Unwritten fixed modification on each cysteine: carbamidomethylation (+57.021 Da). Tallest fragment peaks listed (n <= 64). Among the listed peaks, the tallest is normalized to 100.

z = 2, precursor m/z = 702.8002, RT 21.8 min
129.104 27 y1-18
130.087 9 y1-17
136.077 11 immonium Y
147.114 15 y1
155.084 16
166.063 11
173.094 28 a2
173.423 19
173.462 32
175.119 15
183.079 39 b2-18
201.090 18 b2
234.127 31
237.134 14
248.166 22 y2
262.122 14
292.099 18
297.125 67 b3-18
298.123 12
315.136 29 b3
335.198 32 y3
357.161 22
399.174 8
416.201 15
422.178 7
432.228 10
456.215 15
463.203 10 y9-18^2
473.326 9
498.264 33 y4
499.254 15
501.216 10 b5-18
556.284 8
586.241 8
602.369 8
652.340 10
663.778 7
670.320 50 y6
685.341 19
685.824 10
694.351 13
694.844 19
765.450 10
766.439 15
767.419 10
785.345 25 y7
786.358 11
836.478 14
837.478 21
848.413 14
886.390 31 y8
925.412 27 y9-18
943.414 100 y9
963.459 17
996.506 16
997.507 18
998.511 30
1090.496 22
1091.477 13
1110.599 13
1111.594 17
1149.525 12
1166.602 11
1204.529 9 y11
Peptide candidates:
  EANFGTDGDYSTK (confidence 99%)
Calculated mass: 1403.5841 Da
Mass error: +1.2 ppm
Explained intensity: 48%
Species: Fusobacterium nucleatum
Observed mass: 1403.586 Da
Order not fixed by the main ion series: E1-A2, G8-D9

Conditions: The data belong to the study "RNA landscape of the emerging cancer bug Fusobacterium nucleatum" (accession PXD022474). The sample analysed here came from Fusobacterium nucleatum subsp. nucleatum ATCC 23726. Conditions of this sample: strain: ATCC 23726. Proteolytic enzyme: trypsin. Acquired on Orbitrap Fusion with HCD.